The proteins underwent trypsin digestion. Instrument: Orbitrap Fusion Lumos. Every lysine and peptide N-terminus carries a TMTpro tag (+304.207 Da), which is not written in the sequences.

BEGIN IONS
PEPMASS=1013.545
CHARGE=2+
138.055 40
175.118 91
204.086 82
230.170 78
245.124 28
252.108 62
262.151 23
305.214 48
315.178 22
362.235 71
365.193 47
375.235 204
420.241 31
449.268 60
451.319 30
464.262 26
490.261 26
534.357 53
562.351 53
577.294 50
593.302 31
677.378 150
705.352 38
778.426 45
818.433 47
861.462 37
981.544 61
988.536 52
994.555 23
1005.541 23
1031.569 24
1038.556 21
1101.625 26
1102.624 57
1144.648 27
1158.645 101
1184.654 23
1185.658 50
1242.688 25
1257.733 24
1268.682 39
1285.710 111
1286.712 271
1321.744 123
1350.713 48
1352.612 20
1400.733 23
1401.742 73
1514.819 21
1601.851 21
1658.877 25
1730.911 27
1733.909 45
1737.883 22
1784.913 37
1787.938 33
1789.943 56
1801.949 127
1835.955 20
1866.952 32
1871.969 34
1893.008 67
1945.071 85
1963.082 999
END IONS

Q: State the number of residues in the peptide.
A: It contains 16 residues.

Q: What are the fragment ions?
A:
- 175.118: y1
- 262.151: y2
- 375.235: y3
- 490.261: y4
- 577.294: y5
- 705.352: y6
- 818.433: y7
- 988.536: y9
- 1101.625: y10
- 362.235: b1
- 449.268: b2
- 562.351: b3
- 677.378: b4
- 778.426: b5
- 1321.744: b10
- 245.124: y2-NH3
- 1184.654: y11-CH4SO
- 1285.710: y12-CH4SO
- 1400.733: y13-CH4SO
- 861.462: b6-CH4SO
- 1031.569: b8-CH4SO
- 1144.648: b9-CH4SO
- 1257.733: b10-CH4SO
- 534.357: a3
- 981.544: prec-CH4SO^2+
- 305.214: tag ion

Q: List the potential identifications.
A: GSLDTM[Oxidation]LGLLQSDLSR, probability 0.99